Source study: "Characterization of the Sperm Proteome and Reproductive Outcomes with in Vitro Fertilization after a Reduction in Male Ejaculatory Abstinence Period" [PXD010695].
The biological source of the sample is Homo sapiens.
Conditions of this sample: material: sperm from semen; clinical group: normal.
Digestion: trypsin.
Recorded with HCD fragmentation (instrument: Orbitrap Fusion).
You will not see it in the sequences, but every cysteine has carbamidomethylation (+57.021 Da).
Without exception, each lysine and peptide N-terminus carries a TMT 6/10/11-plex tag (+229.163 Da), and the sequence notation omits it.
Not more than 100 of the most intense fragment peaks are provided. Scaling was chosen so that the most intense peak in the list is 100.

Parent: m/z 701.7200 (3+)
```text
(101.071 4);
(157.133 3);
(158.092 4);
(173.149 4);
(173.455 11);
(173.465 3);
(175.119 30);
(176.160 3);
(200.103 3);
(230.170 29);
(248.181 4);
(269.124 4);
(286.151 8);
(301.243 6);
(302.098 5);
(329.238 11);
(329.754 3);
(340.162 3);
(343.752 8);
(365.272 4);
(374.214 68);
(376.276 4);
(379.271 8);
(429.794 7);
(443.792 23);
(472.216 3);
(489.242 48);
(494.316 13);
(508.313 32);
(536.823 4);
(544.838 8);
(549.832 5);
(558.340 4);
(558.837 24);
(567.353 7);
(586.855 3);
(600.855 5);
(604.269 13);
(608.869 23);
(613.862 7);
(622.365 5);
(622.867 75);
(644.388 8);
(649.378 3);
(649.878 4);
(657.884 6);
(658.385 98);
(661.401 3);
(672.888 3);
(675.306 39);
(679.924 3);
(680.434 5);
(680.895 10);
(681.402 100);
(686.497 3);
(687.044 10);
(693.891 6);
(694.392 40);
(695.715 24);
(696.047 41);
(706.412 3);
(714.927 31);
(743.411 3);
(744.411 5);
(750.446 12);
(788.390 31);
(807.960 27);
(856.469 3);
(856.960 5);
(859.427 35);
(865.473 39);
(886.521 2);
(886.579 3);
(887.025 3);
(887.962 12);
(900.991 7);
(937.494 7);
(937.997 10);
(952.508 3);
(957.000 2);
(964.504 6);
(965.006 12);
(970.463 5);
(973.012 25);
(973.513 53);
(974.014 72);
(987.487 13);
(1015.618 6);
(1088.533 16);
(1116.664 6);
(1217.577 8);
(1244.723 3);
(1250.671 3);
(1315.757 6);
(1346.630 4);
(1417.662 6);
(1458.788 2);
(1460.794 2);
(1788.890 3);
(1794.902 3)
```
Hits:
#1 VKAEETQAIADDAQR, high
PTMs: only the fixed ones | Calculated monoisotopic mass: 2102.1373 Da | Matched intensity: 63% | Precursor neutral mass: 2102.138 Da | Order not shown by the fragments: none
Fragment annotation: 101.071 = Q immonium, 158.092 = y1-NH3, 175.119 = y1, 200.103 = internal-QA, 230.170 = intact tag, 286.151 = y2-NH3, 301.243 = a1, 302.098 = internal-ADD, 329.238 = b1, 343.752 = b2++, 374.214 = y3, 379.271 = b3++, 443.792 = b4++, 472.216 = y4-NH3, 489.242 = y4, 508.313 = b5++, 549.832 = b6-H2O++, 558.837 = b6++, 604.269 = y5, 613.862 = b7-H2O++, 622.867 = b7++, 649.378 = b8-H2O++, 649.878 = b8-NH3++, 658.385 = b8++, 675.306 = y6, 686.497 = b2, 695.715 = p-H2O+++, 696.047 = p-NH3+++, 706.412 = b9-NH3++, 714.927 = b9++, 750.446 = b10++, 788.390 = y7, 807.960 = b11++, 856.469 = b12-H2O++, 856.960 = b12-NH3++, 859.427 = y8, 865.473 = b12++, 886.579 = b4, 887.962 = y14++, 900.991 = b13++, 970.463 = y9-NH3, 987.487 = y9, 1015.618 = b5, 1088.533 = y10, 1116.664 = b6, 1217.577 = y11, 1244.723 = b7, 1315.757 = b8, 1346.630 = y12, 1417.662 = y13